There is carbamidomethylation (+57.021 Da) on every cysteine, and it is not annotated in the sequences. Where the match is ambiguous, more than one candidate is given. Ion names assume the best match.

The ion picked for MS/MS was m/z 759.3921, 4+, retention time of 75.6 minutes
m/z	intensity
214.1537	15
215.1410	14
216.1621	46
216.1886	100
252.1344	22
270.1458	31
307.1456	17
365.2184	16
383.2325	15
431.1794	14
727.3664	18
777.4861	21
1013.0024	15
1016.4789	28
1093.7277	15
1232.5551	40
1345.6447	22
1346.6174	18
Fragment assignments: 727.3664 -> y7; 1016.4789 -> y10; 1232.5551 -> y12; 1345.6447 -> y13; 215.1410 -> b2; 252.1344 -> int PAT-18; 270.1458 -> int PAT; 383.2325 -> int IPAT
Plausible peptides: {"LTAFELVYEQIPATLITDSMAAAAMAHR": 0.60, "something unlisted": 0.40}
Precursor neutral mass: 3033.539 Da

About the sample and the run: The sample derives from Mus musculus. Sorted LSK cells (500,000) were lysed in RIPA buffer and separated by SDS-PAGE (GeLC-MS). Gel bands were reduced, alkylated and trypsin digested, then analysed by nano-UHPLC-MS/MS on a Q Exactive HF in positive ion mode. Digestion: trypsin.